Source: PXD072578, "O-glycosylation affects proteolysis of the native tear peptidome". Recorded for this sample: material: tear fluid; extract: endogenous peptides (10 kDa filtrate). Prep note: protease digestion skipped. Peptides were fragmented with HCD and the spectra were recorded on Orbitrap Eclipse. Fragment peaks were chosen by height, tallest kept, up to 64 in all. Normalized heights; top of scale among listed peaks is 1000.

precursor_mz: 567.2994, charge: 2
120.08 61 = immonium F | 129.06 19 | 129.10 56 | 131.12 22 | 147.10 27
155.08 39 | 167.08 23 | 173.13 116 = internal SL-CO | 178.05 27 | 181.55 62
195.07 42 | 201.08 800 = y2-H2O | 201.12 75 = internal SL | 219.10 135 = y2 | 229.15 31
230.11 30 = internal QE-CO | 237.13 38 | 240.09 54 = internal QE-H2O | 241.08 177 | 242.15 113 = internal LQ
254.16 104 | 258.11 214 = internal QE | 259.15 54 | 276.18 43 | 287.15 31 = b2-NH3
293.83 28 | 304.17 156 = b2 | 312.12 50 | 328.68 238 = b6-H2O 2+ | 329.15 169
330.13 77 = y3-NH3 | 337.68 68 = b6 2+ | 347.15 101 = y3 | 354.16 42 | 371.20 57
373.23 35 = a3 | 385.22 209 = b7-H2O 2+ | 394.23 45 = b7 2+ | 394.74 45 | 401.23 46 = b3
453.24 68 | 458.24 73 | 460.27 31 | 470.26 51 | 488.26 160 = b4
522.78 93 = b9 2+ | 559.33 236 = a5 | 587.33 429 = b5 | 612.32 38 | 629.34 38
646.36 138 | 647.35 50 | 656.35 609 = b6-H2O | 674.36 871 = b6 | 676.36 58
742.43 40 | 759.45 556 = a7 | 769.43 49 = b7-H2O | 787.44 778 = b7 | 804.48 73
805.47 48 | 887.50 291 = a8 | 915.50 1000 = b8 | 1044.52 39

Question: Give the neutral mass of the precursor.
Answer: It comes to 1132.584 Da, via (m/z − 1.00728) × 2.

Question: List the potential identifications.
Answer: RFPSVSLQEA [confident, 99%]

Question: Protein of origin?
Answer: Proline-rich protein 4 (PRR4, Q16378), residues 106 to 115.

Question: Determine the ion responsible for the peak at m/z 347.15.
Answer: m/z 347.15 represents y3, namely the last 3 residues (QEA), charge 1+.

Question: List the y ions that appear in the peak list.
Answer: y2 and y3.